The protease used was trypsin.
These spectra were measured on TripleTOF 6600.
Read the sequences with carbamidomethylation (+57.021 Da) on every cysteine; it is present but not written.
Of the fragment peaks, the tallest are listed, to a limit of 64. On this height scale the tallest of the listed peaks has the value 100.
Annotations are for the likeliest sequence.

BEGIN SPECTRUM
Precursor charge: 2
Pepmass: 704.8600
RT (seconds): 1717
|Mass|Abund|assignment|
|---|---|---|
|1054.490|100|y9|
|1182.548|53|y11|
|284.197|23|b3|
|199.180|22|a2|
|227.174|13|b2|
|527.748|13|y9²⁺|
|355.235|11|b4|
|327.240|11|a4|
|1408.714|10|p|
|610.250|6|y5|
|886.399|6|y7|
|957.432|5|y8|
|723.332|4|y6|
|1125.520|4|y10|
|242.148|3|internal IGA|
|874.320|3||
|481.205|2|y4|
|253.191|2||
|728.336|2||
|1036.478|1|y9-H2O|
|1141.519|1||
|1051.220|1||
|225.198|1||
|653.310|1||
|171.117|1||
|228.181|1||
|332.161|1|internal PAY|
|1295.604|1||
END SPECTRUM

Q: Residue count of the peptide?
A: A total of 13 residues.

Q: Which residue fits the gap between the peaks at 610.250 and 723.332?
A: The distance between the peaks is 113.082, which fits the residue mass of leucine or isoleucine (L/I), 113.084.

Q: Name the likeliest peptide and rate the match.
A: LIGAPAYIECSSK (firm)

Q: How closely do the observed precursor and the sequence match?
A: Theoretical m/z 704.8607; mass error -1.0 ppm.

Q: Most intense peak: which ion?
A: m/z 1054.490 = y9; the last 9 residues (PAYIECSSK), charge 1+.